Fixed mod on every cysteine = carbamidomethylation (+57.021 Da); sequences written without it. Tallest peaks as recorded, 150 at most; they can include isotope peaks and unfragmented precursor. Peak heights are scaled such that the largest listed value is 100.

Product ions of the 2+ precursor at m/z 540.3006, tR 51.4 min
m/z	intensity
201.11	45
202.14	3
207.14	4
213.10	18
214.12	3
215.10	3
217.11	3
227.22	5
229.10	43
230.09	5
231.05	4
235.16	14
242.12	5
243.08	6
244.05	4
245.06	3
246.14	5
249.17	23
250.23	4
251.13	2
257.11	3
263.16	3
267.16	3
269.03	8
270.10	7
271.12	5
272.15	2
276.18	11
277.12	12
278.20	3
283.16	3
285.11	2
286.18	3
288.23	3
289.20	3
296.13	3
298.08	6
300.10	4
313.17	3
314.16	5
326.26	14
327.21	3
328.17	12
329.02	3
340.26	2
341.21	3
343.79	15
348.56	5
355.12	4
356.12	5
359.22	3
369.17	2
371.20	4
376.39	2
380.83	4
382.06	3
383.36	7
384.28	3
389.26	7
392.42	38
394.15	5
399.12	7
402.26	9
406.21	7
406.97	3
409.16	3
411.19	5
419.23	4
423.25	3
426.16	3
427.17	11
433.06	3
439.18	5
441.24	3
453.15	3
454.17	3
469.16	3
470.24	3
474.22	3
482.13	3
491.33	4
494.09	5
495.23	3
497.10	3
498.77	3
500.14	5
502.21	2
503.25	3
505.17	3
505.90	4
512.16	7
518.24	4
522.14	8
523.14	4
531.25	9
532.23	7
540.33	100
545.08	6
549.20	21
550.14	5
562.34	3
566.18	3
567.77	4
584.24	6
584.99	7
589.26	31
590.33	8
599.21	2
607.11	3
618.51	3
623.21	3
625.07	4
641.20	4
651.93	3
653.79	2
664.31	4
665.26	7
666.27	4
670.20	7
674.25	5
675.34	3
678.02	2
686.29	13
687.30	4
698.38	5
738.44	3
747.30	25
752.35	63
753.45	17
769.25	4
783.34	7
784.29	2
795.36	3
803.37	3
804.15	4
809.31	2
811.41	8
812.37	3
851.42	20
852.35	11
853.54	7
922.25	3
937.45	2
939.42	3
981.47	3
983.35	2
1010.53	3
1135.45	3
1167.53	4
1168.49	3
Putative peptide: DLVYGLMLR, almost certain
PTMs: none; Precursor mass error: +2.0 ppm; Matched intensity: 27%; Cleavages seen: 6 of 8; Organism: Bacillus subtilis; Measured neutral mass: 1078.587 Da; Order taken from the database: D1-L2, L8-R9
Interpreted peaks:
  201.11 a(2)
  229.10 b(2)
  288.23 y(2)
  300.10 a(3)
  328.17 b(3)
  402.26 y(3)-NH3
  419.23 y(3)
  531.25 parent-H2O++
  532.23 y(4)
  589.26 y(5)
  590.33 y(5) iso1
  752.35 y(6)
  753.45 y(6) iso1
  851.42 y(7)
  852.35 y(7) iso1

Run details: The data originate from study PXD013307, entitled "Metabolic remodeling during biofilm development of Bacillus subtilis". The sample derives from Bacillus subtilis subsp. subtilis NCIB 3610 = ATCC 6051 = DSM 10. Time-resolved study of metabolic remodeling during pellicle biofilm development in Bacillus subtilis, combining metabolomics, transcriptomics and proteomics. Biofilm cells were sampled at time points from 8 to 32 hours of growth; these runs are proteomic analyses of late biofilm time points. The sample: strain: NCIB 3610; material: pellicle biofilm cells; time: 32 h. Proteins were cut into peptides with trypsin. These are HCD spectra. Fragment masses are of low resolution, good to about 0.5 m/z.